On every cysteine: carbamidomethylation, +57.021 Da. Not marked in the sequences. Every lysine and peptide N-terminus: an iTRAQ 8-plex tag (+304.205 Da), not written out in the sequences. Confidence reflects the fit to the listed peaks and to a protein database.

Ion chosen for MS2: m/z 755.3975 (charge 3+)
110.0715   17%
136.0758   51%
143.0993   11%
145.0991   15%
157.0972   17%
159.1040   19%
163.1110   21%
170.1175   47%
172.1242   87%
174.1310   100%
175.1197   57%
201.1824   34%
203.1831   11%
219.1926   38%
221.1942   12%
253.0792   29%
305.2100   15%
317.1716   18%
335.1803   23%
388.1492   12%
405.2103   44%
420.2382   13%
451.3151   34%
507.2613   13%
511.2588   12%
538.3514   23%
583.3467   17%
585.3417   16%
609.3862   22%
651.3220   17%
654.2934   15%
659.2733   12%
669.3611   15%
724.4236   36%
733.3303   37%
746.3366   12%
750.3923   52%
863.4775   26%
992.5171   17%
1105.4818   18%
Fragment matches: imm(Y) 136.0758, intact tag 305.2100, b1 420.2382, y1 451.3151, y2 538.3514, y3 609.3862, b4 651.3220, b5 750.3923, b6 863.4775, b7 992.5171
Peptide call: DSSGVIETGYNIDASK (confident)
Chemical formula: C83[13C]14H158N24[15N]2O35 | Matched intensity: 25% | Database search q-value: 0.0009 | Organism: Penaeus vannamei

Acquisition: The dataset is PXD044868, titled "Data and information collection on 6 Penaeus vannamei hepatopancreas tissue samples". Organism: Penaeus vannamei. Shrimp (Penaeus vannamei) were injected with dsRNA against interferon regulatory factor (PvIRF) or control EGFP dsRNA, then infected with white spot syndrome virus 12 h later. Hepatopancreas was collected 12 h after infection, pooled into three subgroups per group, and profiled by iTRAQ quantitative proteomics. Sample conditions: material: hepatopancreas; treatment: white spot syndrome virus infection; time: 12 h post infection. The protease here was trypsin. Instrument for these spectra: Q Exactive HF.